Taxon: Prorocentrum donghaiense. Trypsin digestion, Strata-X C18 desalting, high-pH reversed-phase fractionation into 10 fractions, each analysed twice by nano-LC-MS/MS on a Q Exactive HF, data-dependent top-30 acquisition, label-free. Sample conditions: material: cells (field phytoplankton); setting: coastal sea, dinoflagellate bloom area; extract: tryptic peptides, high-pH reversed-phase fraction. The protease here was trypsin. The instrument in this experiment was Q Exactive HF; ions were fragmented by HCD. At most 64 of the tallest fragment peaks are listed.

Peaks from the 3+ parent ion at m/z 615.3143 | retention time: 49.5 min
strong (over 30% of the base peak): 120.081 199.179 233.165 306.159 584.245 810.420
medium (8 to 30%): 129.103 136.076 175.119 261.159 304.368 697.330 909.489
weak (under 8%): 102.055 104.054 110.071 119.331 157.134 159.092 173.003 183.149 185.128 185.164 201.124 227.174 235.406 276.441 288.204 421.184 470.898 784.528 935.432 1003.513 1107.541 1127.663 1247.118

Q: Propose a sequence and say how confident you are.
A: IFSGSLDNTVLIYDMR
Probability correct: 0.99

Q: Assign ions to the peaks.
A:
  104.054 imm. M
  120.081 imm. F
  136.076 imm. Y
  175.119 y1
  199.179 internal LI-28
  201.124 internal SL
  227.174 internal LI
  233.165 a2
  261.159 b2
  306.159 y2
  421.184 y3
  584.245 y4
  697.330 y5
  810.420 y6
  909.489 y7
  935.432 b9
  1107.541 y9-17

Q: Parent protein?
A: Uncharacterized protein (PCOR1329_LOCUS19373, A0ABN9RCQ3, Prorocentrum cordatum), residues 149 to 164.